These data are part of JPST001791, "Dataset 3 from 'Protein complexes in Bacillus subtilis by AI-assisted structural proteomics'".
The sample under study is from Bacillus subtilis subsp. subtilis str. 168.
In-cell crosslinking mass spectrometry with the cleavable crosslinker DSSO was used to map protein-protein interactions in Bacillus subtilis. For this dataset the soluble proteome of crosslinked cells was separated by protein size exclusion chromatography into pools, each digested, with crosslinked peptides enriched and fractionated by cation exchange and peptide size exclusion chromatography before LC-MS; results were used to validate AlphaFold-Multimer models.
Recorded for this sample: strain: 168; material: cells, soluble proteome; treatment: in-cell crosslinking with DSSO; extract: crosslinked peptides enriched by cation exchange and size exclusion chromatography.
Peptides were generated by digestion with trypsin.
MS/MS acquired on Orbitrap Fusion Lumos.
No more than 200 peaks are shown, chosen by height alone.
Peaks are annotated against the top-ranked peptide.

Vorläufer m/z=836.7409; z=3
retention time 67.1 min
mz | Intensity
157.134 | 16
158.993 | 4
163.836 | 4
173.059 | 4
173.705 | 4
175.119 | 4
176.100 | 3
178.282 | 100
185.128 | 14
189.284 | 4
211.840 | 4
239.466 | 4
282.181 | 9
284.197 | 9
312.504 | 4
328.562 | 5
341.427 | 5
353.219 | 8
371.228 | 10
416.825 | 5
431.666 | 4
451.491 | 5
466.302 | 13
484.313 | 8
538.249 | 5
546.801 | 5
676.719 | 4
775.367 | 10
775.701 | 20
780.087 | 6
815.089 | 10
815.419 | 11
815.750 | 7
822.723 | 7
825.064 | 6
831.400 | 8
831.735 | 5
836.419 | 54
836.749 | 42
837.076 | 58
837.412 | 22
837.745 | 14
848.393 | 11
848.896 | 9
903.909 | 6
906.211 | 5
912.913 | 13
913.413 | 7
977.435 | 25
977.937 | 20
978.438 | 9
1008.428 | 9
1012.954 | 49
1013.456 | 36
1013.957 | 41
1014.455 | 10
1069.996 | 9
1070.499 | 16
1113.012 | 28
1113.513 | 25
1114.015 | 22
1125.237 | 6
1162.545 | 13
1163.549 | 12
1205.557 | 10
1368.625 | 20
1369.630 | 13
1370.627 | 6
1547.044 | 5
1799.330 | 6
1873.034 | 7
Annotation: 538.249 (y4), 1205.557 (y10), 1368.625 (y11), 848.393 (y14^2), 912.913 (y15^2), 977.435 (y16^2), 1012.954 (y17^2), 1113.012 (y19^2), 1162.545 (y20^2), 775.367 (y20^3), 185.128 (b2), 284.197 (b3), 371.228 (b4), 484.313 (b5), 903.909 (y15-H2O^2), 353.219 (b4-H2O), 466.302 (b5-H2O), 157.134 (a2), 775.701 (y20^3 iso1), 848.896 (y14^2 iso1), 913.413 (y15^2 iso1), 977.937 (y16^2 iso1), 978.438 (y16^2 iso2), 1013.456 (y17^2 iso1), 1013.957 (y17^2 iso2), 1014.455 (y17^2 iso3), 1113.513 (y19^2 iso1), 1114.015 (y19^2 iso2), 1369.630 (y11 iso1), 1370.627 (y11 iso2)
First choice: ALVSLAEENNVYVVMSNHDFEK [probable, 90%]
PTMs: none
Error: +0.3 ppm
Share of listed intensity explained: 49%
Protein: 3-dehydroquinate dehydratase (aroD, P35146)
Residues: 126-147
Taxon: Bacillus subtilis
Residues whose order the peaks leave open: A1-L2, N9-V11, V13-H18, D19-K22